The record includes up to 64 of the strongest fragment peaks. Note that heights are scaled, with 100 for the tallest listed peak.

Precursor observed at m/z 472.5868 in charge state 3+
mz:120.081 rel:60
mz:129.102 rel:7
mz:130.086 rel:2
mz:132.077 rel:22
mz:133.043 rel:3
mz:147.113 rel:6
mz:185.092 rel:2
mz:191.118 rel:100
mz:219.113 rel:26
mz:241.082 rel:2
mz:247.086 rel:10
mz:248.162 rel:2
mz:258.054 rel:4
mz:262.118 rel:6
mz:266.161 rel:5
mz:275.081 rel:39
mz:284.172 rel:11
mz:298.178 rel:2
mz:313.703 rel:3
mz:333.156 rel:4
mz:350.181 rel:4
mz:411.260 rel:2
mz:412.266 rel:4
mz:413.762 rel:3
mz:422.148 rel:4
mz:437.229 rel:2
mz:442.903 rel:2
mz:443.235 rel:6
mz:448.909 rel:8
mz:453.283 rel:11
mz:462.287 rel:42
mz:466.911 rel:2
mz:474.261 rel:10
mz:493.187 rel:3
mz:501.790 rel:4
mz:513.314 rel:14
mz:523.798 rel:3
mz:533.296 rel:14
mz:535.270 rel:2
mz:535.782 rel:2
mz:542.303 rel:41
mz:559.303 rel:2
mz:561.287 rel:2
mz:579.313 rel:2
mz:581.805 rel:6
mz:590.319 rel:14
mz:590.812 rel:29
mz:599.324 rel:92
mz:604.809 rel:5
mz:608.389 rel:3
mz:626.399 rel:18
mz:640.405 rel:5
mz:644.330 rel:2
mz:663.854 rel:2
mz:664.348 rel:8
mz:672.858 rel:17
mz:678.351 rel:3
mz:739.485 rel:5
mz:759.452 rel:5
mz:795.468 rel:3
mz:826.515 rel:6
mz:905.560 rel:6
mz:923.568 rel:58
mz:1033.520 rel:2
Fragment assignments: y1 +K = 147.113 | y2 +H = 284.172 | y3 +K = 412.266 | y4 +T = 513.314 | y5 +I = 626.399 | y5^2 = 313.703 | y6 +I = 739.485 | y7 +S = 826.515 | y7^2 = 413.762 | y8 +P = 923.568 | y8^2 = 462.287 | y9^2 +C(+57.02) = 542.303 | y10^2 +N = 599.324 | y11^2 +F = 672.858 | y11^3 = 448.909 | b2 +AF = 219.113 | b3 +N = 333.156 | b4 +C(+57.02) = 493.187 | y1-H2O = 129.102 | y1-NH3 = 130.086 | y2-H2O = 266.161 | y5-H2O = 608.389 | y8-H2O = 905.560 | y8-H2O^2 = 453.283 | y9-H2O^2 = 533.296 | y10-H2O^2 = 590.319 | y10-NH3^2 = 590.812 | y11-H2O^2 = 663.854 | y11-NH3^2 = 664.348 | a2 = 191.118 | precursor-NH3^3 = 466.911 | int. PS = 185.092 | int. NC(+57.02)-CO = 247.086 | int. FN = 262.118 | int. NC(+57.02) = 275.081 | int. PSI = 298.178 | int. PSII = 411.260 | int. FNC(+57.02) = 422.148 | int. PSIITK = 640.405 | imm F = 120.081 | imm C(cam) = 133.043
Top hit: AFNC(+57.02)PSIITKHK - 99%
Modifications: carbamidomethylation on C4 | Elemental formula: C63H102N18O17S | Error: -0.4 ppm | Bonds covered: 11 of 11

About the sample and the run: The sample: run type: standard. The fragments were produced by HCD. The sample consists of synthetic peptides.